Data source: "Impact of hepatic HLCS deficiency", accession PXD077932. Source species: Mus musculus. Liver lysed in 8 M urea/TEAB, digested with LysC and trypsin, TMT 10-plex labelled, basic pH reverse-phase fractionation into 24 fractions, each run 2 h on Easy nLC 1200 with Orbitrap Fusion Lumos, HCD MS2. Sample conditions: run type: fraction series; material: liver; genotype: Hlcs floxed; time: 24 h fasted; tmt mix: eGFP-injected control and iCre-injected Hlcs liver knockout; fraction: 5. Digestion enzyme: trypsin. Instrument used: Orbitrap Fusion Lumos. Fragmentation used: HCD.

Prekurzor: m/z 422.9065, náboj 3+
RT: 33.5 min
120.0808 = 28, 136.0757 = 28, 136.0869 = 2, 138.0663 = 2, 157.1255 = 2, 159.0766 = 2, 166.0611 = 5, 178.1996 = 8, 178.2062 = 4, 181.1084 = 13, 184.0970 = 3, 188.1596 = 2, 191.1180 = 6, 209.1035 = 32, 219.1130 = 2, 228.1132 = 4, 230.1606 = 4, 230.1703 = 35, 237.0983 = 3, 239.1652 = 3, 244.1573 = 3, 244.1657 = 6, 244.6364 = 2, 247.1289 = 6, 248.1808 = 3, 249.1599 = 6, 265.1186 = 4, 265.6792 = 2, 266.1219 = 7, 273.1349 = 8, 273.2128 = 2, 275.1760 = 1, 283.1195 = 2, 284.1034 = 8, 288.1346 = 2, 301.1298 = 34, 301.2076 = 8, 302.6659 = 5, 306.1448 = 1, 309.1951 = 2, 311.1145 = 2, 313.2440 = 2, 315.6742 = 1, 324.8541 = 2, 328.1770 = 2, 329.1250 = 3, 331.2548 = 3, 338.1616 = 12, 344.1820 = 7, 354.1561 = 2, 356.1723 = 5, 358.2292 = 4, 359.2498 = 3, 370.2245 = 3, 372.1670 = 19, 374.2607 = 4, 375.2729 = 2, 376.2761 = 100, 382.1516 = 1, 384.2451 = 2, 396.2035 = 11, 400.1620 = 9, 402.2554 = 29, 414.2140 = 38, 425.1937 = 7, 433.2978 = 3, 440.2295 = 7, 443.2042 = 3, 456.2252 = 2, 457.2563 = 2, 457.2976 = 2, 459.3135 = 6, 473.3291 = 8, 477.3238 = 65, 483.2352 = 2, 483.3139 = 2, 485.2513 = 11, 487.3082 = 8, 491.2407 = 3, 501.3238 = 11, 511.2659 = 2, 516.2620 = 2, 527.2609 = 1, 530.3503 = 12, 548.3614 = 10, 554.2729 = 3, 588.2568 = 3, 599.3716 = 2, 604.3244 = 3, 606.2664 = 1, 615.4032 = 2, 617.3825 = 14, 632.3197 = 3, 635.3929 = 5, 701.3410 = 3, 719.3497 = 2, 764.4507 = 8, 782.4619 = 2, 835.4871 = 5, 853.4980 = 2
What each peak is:
376.28  y1+
477.32  y2+
414.21  b3+
230.17  cleaved tag
301.13  internal YH
209.10  internal HA
120.08  imm F
136.08  imm Y
372.17  internal YHA
617.38  y4-H2O+
181.11  internal HA-CO
530.35  y3-H2O+
396.20  b3-H2O+
485.25  b4+
548.36  y3+
273.13  internal YH-CO
764.45  y5-H2O+
249.16  a2+
459.31  y2-H2O+
191.12  internal AF-CO
835.49  y6-H2O+
635.39  y4+
356.17  internal HAF
230.16  y2-H2O++
701.34  b6-H2O+
359.25  y1-NH3+
632.32  b5+
239.17  y2++
604.32  a5+
443.20  internal HAFS
457.26  a4+
288.13  internal AFS-H2O
309.20  y4-H2O++
782.46  y5+
853.50  y6+
719.35  b6+
265.68  y3-H2O++
219.11  internal AF
159.08  internal SA
306.14  internal AFS
Suggested sequence: LYHAFSATK[TMT6plex] [very strong]
Monoisotopic mass: 1265.6971 Da
Error: +0.4 ppm
Source protein: Plasma protease C1 inhibitor (Serping1, P97290)
Taxon: Mus musculus